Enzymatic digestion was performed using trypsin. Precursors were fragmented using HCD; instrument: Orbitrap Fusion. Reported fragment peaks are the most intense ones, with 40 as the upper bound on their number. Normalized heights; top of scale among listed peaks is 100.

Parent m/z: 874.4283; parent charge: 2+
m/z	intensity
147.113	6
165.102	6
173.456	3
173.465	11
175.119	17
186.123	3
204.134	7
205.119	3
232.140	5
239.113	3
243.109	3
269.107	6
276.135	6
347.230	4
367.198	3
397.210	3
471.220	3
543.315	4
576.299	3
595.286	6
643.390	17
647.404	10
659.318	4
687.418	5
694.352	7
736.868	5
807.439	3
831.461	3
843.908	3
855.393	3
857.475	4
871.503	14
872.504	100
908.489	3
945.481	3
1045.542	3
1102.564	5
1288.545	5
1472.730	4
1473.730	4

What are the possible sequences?
FQGGANAGHTIVNNYGK (prob. 99%)

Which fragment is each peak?
| m/z | ion |
|---|---|
| 147.113 | y1 |
| 186.123 | y2-18 |
| 204.134 | y2 |
| 276.135 | b2 |
| 367.198 | y3 |
| 471.220 | b10^2 |
| 595.286 | y5 |
| 694.352 | y6 |
| 736.868 | y15^2 |
| 807.439 | y7 |
| 908.489 | y8 |
| 1045.542 | y9 |
| 1102.564 | y10 |
| 1472.730 | y15 |
| 1473.730 | y15 M+1 |

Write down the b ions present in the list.
b2 and b10.

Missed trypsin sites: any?
No missed cleavages.